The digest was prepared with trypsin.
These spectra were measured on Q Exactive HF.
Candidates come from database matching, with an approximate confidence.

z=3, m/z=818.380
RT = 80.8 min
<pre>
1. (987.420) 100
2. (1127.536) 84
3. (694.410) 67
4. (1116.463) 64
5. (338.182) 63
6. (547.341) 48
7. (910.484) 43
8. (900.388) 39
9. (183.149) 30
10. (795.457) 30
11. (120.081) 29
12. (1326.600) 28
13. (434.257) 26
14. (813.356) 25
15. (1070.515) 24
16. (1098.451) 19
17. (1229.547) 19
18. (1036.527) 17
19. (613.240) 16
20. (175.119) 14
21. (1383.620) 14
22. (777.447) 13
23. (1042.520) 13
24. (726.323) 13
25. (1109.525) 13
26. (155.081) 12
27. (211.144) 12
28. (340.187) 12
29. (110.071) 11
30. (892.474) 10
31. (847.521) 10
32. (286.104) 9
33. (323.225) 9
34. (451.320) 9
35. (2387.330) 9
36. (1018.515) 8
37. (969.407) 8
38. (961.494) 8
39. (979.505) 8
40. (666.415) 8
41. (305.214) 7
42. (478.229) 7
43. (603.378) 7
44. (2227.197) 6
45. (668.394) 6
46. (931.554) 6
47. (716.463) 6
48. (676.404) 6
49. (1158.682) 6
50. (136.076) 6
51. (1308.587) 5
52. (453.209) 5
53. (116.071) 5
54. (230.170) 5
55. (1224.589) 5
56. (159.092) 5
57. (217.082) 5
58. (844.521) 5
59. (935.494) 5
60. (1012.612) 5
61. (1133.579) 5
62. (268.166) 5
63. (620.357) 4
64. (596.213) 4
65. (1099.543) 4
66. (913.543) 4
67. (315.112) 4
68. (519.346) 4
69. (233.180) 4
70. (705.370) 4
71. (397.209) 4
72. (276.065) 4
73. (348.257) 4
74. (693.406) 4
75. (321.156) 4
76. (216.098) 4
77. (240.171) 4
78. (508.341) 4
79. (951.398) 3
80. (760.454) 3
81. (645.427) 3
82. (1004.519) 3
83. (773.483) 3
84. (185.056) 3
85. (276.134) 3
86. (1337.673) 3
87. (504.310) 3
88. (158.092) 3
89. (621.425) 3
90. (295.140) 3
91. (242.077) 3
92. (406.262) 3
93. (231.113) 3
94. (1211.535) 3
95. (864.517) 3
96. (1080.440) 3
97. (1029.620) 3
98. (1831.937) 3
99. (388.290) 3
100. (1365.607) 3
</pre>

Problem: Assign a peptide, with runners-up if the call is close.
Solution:
1. [TMTpro]-ELFTDC[Carbamidomethyl]GPLESSSLC[Carbamidomethyl]DYR, very high, 99%

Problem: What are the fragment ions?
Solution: {"y1": 175.119, "y2": 338.182, "y3": 453.209, "y4": 613.240, "y5": 726.323, "y6": 813.356, "y7": 900.388, "y8": 987.420, "y9": 1116.463, "y10": 1229.547, "y11": 1326.600, "y12": 1383.620, "b1": 434.257, "b2": 547.341, "b3": 694.410, "b4": 795.457, "b5": 910.484, "b6": 1070.515, "b7": 1127.536, "b8": 1224.589, "b9": 1337.673, "y1-NH3": 158.092, "y2-NH3": 321.156, "y4-NH3": 596.213, "y8-H2O": 969.407, "y9-H2O": 1098.451, "y10-H2O": 1211.535, "y11-H2O": 1308.587, "y12-H2O": 1365.607, "b3-H2O": 676.404, "b4-H2O": 777.447, "b5-H2O": 892.474, "b7-H2O": 1109.525, "a1": 406.262, "a2": 519.346, "a3": 666.415, "a6": 1042.520, "a7": 1099.543, "int(GP)": 155.081, "int(PL-CO)": 183.149, "int(PL)": 211.144, "int(TD)": 217.082, "int(GPL)": 268.166, "int(DC[Carbamidomethyl])": 276.065, "int(C[Carbamidomethyl]GP)": 315.112, "int(PLE)": 340.187, "int(GPLE)": 397.209, "imm F": 120.081, "imm Y": 136.076, "whole tag": 305.214}

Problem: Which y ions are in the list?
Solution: y1, y2, y3, y4, y5, y6, y7, y8, y9, y10, y11 and y12.

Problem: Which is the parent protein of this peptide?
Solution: H(+)/Cl(-) exchange transporter 3 (Clcn3, P51792), residues 458 to 475.

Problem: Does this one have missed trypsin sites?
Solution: Missed cleavages: none.